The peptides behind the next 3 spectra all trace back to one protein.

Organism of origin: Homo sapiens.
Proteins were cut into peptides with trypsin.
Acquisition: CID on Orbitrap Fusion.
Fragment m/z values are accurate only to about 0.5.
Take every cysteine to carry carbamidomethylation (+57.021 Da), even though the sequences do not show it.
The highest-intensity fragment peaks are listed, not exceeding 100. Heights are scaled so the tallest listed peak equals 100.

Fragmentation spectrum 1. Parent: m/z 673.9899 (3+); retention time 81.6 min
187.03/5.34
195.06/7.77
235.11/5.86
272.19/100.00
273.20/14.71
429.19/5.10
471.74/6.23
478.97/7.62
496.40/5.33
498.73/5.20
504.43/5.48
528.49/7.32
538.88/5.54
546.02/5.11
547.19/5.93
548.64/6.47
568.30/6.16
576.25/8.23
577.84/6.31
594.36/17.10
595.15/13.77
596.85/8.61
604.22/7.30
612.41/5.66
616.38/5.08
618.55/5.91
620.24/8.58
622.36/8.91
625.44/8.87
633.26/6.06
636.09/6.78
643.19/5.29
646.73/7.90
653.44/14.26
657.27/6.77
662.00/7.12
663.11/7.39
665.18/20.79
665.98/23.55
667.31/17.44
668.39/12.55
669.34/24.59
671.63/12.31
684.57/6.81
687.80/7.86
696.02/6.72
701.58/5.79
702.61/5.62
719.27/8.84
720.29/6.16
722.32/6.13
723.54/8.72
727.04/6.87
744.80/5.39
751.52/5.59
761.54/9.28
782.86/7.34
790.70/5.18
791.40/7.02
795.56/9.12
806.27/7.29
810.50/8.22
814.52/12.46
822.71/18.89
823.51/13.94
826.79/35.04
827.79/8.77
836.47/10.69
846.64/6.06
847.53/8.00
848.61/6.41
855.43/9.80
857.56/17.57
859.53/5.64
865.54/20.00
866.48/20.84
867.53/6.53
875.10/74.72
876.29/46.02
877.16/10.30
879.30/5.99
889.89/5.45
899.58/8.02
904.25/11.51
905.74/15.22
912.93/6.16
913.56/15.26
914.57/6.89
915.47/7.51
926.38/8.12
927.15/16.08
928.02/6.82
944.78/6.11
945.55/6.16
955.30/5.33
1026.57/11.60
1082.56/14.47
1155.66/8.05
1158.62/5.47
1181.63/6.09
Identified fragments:
- 272.19: y2
- 875.10: b15^2
- 865.54: y7
- 667.31: b6
- 913.56: b8 or y15^2
- 814.52: b7
- 1026.57: b9
- 1155.66: b10
- 847.53: y7-H2O
- 195.06: b2
- 727.04: y12^2
- 568.30: b5
Sequence: GHEDEVFVLEPHPFDPR
Conf.: confident, 99%
Alternative assignments: nothing close

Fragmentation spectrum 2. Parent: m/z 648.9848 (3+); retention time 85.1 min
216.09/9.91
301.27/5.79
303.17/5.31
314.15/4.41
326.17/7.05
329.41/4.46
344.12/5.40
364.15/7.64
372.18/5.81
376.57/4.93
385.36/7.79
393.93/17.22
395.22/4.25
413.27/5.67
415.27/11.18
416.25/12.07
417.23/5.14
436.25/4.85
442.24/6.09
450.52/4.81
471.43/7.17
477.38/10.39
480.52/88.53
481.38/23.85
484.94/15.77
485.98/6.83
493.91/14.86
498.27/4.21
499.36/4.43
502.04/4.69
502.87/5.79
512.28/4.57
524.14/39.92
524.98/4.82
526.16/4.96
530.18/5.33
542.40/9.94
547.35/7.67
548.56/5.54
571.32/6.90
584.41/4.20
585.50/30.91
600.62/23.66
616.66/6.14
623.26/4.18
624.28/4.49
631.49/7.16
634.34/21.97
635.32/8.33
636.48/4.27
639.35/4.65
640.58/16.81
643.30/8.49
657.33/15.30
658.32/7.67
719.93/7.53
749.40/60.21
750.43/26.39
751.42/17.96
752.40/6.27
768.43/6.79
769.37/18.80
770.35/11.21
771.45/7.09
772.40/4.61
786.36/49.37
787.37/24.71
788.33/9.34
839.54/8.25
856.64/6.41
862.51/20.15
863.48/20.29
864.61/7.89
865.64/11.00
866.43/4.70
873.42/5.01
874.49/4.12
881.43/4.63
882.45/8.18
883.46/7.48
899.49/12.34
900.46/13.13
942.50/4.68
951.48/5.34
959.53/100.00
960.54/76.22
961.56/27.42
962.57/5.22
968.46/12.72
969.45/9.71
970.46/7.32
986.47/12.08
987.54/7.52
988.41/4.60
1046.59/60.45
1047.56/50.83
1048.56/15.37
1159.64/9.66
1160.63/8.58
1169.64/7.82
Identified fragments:
- 959.53: y8
- 480.52: y8^2
- 960.54: y8+i
- 1046.59: y9
- 749.40: y6
- 1047.56: y9+i
- 786.36: b7
- 524.14: y9^2
- 750.43: y6+i
- 787.37: b7+i
- 634.34: y5
- 862.51: y7
- 769.37: b7-NH3
- 484.94: b9-H2O^2
- 657.33: b6
- 493.91: b9^2
- 968.46: b9-H2O
- 899.49: b8
- 986.47: b9
- 416.25: y3
- 770.35: b7-NH3+i
- 415.27: b4
- 865.64: y15^2
- 542.40: b10^2
- 216.09: b2
- 969.45: b9-H2O+i
- 1159.64: y10
- 1160.63: y10+i
- 643.30: precursor-H2O^3
- 635.32: y5+i
- 882.45: b8-NH3
- 547.35: y4
- 658.32: b6+i
- 987.54: b9+i
- 326.17: b3-H2O
- 344.12: b3
- 303.17: y2
- 639.35: b6-H2O
- 881.43: b8-H2O
- 512.28: b5-NH3
Sequence: SQQANQEISPLDSMIQR
Conf.: confident, 99%
Alternative assignments: nothing close

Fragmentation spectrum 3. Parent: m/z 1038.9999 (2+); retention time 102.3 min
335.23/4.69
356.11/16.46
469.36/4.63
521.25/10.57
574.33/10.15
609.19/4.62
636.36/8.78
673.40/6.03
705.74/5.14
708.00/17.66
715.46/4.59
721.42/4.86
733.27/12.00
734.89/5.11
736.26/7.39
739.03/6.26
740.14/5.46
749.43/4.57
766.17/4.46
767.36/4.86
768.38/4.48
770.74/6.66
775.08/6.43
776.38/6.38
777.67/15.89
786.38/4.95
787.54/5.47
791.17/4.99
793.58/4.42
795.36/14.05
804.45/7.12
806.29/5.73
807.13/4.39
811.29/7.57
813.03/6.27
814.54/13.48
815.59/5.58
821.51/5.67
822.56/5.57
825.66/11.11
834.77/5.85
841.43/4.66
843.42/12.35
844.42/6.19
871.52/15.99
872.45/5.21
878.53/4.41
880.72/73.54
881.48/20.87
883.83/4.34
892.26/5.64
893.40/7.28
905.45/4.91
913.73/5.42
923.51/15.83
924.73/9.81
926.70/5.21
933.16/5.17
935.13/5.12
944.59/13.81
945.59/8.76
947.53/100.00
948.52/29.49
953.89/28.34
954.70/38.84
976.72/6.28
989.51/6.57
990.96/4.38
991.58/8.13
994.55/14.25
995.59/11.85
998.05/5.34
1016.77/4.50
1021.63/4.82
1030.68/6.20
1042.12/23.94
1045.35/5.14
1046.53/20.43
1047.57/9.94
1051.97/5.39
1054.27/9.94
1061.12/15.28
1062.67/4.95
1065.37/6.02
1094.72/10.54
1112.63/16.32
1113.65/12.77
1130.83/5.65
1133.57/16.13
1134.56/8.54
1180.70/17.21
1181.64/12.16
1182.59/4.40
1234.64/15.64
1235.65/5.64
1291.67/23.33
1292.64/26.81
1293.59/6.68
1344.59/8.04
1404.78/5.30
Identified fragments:
- 947.53: y8
- 880.72: y16^2
- 948.52: y8+i
- 1291.67: y12
- 1046.53: y9
- 1112.63: b11-H2O
- 1133.57: y10
- 1234.64: y11
- 994.55: y18-H2O^2
- 944.59: b9
- 1113.65: b11-H2O+i
- 843.42: b8
- 521.25: y4
- 1047.57: y9+i
- 636.36: y5
- 945.59: b9+i
- 1134.56: y10+i
- 844.42: b8+i
- 673.40: b6
- 1235.65: y11+i
- 1404.78: y13
- 786.38: b7
- 335.23: y2
Sequence: AVFPEELGTSVPLTDGECR
Conf.: confident, 99%
Alternative assignments: nothing close

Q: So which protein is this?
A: PH-interacting protein (PHIP, Q8WWQ0).